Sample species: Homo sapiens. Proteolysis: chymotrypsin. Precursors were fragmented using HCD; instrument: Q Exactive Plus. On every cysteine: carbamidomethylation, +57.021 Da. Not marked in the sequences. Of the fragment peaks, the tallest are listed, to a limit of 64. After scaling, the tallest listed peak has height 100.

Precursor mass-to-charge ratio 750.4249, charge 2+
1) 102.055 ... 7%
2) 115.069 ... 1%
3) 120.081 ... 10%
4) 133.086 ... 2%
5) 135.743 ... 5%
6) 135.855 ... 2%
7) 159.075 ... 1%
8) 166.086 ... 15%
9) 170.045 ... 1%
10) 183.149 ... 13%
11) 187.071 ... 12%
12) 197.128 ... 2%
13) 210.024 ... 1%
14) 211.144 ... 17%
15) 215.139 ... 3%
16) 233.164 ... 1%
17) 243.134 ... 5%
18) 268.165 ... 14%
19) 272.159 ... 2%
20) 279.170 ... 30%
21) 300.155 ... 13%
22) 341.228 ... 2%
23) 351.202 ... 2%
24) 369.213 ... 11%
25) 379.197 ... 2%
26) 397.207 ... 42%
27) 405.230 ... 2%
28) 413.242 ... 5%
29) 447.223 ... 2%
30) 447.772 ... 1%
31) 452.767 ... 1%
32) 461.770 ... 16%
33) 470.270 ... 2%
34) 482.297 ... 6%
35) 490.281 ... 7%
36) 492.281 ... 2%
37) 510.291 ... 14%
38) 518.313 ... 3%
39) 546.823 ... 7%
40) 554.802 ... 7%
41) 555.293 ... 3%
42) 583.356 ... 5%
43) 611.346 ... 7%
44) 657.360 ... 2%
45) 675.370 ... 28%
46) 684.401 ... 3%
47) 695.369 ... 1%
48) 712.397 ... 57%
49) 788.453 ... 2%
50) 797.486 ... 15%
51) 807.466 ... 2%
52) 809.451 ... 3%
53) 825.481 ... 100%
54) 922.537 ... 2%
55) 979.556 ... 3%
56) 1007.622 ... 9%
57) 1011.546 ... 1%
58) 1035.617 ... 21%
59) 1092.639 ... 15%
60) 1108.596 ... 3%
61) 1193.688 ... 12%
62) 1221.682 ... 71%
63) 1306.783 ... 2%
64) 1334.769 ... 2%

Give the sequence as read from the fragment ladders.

Converting the precursor at m/z 750.4249 (2+) to neutral mass gives 1498.835 Da.

We read the y series from the C-terminus, starting from water plus a proton (19.018):
y1 166.086: +147.068 = F
y2 279.170: +113.084 = L/I
y ion 675.370: +396.200 = a gap, not read here
y ion 788.453: +113.083 = L/I
From the last y ion to the whole peptide (MH+): 711.39 = a gap, not read here

With a proton (1.007) as the starting point, the b ladder from the N-terminus reads:
b ion 341.228: +340.221 = a gap, not read here
b ion 470.270: +129.042 = E
b ion 583.356: +113.086 = L/I
b ion 712.397: +129.041 = E
b ion 825.481: +113.084 = L/I
b ion 922.537: +97.056 = P
b ion 1035.617: +113.080 = L/I
b ion 1092.639: +57.022 = G
b ion 1221.682: +129.043 = E
b ion 1334.769: +113.087 = L/I
Going from the last b ion to the whole peptide (MH+ minus water): 147.06 = F

The steps fix <gap 340.221>ELELPLGELF, where a mass stands for residues that they leave open. Each L may be isoleucine.

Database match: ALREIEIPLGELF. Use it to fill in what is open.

- ALR: calculated 340.222, observed 340.221
The whole peptide comes to 1498.840 Da, against 1498.835 measured.

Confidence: 99%
Annotated peaks: 102.06 -> imm. E, 120.08 -> imm. F, 159.08 -> internal GE-CO, 166.09 -> y1, 183.15 -> internal IP-CO, 187.07 -> internal GE, 211.14 -> internal IP, 215.14 -> internal EI-CO, 243.13 -> internal EI, 268.17 -> internal PLG, 279.17 -> y2, 300.16 -> internal LGE, 341.23 -> b3, 397.21 -> internal PLGE, 413.24 -> b7²⁺, 447.22 -> y4-H2O, 452.77 -> b8-H2O²⁺, 461.77 -> b8²⁺, 470.27 -> b4, 510.29 -> internal PLGEL, 518.31 -> b9²⁺, 546.82 -> b10²⁺, 583.36 -> b5, 611.35 -> b11²⁺, 657.36 -> y6-H2O, 675.37 -> y6, 684.40 -> a6, 695.37 -> b6-NH3, 712.40 -> b6, 788.45 -> y7, 797.49 -> a7, 807.47 -> b7-H2O, 825.48 -> b7, 922.54 -> b8, 1007.62 -> a9, 1035.62 -> b9, 1092.64 -> b10, 1193.69 -> a11, 1221.68 -> b11, 1334.77 -> b12